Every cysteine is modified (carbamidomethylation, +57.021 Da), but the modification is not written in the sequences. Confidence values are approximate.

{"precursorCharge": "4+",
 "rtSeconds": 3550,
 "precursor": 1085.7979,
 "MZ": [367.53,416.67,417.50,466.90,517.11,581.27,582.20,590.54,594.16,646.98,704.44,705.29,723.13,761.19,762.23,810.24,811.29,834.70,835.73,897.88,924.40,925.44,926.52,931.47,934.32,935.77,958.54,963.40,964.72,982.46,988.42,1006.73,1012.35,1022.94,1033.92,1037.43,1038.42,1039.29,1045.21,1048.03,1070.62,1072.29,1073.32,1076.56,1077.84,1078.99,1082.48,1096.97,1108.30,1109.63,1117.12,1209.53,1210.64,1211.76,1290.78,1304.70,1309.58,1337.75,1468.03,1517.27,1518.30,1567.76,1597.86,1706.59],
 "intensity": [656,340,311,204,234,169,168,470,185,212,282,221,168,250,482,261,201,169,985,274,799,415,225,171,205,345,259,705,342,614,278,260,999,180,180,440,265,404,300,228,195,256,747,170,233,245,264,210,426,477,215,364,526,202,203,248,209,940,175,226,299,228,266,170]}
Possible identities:
* RAALPSHVVTM[Oxidation]LDNFPTNLHPM[Oxidation]SQLSAAVTALNSESNFAR (prob. 0.99)
Mods: oxidation on M11 and oxidation on M22
Molecular formula: C187H299N55O60S2
Protein: Citrate synthase, mitochondrial (CS, O75390)
Protein positions: 144-183
Residues the ladder does not order: R1-H7, N14-V29, S36-R40
Ion assignments: y5 at 594.16, y6 at 723.13, y7 at 810.24, y8 at 924.40, y9 at 1037.43, y10 at 1108.30, y11 at 1209.53, b7 2+ at 367.53, b8 2+ at 416.67, b9 at 931.47, b10 2+ at 517.11, b11 2+ at 590.54, b12 2+ at 646.98, b13 2+ at 704.44, y8 isotope at 925.44, y9 isotope at 1038.42

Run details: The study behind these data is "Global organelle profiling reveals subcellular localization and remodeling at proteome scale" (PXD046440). Species listed for the study: Homo sapiens and Human coronavirus OC43. Sample conditions: strain: HEK293; material: cells. Proteolysis: trypsin. Instrument and fragmentation method: Orbitrap Fusion Lumos, HCD. The fragment scans are low resolution (about ±0.5 m/z).